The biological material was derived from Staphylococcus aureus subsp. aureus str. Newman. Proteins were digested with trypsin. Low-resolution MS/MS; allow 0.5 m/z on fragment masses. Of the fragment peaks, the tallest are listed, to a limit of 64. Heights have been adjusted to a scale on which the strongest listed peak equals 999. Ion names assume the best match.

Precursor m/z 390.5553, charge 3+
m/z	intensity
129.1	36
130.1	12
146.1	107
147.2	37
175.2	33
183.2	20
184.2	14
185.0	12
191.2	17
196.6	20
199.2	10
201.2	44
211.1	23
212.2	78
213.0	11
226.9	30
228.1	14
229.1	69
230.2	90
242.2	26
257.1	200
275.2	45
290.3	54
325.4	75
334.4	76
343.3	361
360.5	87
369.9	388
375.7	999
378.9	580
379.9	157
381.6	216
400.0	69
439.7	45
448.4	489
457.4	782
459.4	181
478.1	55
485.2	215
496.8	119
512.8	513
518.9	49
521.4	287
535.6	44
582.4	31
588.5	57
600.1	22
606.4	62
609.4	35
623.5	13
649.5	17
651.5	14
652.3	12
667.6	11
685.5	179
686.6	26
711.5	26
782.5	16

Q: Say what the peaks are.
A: y(2) at 275.2; y(4) at 459.4; y(4)^2 at 230.2; y(5) at 588.5; y(6) at 685.5; y(6)^2 at 343.3; y(8)^2 at 457.4; y(9)^2 at 521.4; b(2) at 257.1; b(4) at 485.2; b(5) at 582.4; b(6) at 711.5; b(7) at 782.5; b(8)^2 at 448.4; y(6) isotope at 686.6

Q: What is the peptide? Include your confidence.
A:
  (+57.02)-AQEVPEAIKK	high, 85%

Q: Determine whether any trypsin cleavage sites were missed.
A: 1 left uncut: after K9.

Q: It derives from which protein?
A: Small ribosomal subunit protein uS5 (rpsE, A6QJ75), residues 53 to 62.

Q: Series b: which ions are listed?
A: b2, b4, b5, b6, b7 and b8.